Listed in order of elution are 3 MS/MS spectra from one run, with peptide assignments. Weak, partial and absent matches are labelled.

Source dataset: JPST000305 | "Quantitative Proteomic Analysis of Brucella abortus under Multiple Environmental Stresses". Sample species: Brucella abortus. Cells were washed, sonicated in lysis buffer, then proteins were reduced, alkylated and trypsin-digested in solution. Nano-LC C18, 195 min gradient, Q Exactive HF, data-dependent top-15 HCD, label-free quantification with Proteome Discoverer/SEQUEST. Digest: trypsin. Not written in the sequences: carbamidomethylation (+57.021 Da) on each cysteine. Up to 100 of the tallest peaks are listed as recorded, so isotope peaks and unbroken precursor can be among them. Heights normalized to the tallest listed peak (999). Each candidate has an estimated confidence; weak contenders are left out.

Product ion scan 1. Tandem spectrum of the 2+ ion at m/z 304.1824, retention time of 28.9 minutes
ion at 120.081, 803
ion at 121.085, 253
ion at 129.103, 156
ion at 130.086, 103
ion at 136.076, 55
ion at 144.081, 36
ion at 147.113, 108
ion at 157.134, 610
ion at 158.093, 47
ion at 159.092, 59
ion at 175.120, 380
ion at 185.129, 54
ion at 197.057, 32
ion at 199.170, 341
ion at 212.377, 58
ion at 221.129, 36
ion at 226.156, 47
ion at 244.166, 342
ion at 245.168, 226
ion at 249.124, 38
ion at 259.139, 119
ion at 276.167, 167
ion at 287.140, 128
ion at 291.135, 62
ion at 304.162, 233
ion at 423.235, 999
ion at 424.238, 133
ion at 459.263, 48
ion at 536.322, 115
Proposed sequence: unassigned

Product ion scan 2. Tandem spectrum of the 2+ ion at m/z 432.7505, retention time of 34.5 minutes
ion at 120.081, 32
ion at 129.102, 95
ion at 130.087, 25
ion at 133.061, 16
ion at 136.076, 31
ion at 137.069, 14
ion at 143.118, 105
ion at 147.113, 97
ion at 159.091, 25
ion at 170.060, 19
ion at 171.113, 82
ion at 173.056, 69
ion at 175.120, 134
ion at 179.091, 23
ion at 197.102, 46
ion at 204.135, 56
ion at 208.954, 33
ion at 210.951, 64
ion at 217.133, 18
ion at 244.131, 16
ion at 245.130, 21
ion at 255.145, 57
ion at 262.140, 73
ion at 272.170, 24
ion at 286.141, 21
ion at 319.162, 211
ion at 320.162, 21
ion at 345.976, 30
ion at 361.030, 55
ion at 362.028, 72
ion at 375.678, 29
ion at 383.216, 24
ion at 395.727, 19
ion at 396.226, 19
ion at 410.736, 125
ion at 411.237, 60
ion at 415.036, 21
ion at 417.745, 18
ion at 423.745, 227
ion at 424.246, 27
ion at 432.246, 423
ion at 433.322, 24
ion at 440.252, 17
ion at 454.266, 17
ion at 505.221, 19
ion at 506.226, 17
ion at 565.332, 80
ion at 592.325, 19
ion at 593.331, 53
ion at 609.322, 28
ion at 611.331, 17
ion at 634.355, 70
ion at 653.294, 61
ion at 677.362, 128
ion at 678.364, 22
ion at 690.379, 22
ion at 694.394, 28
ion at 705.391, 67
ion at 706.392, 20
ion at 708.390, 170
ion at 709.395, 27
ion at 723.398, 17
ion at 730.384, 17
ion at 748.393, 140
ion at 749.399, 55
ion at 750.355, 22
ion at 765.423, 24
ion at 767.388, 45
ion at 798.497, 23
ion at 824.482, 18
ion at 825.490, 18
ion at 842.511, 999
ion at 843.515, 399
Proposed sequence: VADYLKR (prob. 35%); alternatively another sequence or form (prob. 65%)
What each peak is: 175.120 is y1, 694.394 is y5, 765.423 is y6, 383.216 is y6++, 171.113 is b2, 286.141 is b3, 690.379 is b6, 677.362 is y5-NH3, 748.393 is y6-NH3, 143.118 is a2, 423.745 is parent-H2O++, 136.076 is immonium Y, 424.246 is parent-H2O++ isotope, 678.364 is y5-NH3 isotope, 749.399 is y6-NH3 isotope

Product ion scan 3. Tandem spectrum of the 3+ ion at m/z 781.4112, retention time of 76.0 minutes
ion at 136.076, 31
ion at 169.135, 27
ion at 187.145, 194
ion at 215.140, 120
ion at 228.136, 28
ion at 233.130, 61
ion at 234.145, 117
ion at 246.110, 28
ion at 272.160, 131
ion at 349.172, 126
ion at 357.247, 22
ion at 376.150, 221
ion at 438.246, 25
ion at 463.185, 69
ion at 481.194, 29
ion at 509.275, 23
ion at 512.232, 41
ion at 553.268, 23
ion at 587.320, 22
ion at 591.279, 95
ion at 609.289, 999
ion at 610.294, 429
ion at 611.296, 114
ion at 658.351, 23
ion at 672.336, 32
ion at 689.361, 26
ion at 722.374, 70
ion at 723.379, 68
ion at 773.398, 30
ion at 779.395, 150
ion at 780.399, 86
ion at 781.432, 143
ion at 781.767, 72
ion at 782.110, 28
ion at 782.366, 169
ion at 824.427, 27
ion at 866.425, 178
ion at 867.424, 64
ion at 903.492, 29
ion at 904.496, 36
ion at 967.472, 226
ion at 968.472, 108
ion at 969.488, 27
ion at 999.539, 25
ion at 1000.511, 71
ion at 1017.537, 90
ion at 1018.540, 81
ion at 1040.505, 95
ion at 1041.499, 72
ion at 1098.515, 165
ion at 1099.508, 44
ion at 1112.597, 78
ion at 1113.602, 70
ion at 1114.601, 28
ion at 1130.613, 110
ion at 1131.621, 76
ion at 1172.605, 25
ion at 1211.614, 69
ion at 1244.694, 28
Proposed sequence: unknown